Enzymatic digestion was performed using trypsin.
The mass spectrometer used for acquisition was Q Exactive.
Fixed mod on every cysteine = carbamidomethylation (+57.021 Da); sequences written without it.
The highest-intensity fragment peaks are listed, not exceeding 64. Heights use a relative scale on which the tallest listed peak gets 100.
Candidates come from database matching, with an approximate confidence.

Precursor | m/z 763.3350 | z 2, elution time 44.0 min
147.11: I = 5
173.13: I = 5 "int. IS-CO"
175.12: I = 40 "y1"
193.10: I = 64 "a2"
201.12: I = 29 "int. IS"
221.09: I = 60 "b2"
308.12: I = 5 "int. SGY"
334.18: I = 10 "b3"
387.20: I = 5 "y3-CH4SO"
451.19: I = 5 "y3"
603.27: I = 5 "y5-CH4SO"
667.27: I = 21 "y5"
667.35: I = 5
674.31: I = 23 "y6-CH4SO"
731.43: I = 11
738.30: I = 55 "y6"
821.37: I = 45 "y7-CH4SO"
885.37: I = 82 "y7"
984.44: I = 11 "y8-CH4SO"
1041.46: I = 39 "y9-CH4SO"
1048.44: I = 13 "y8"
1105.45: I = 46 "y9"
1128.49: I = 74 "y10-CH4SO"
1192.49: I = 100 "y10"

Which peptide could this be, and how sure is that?
GYISGYFATDM(ox)ER, high

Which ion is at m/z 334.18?
Peak at m/z 334.18, assigned b3: the first 3 residues (GYI), charge 1+.

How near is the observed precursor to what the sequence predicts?
The calculated value is m/z 763.3350, and the resulting error is 0.0 ppm.

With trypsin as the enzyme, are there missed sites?
None were missed.

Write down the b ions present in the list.
b2 and b3.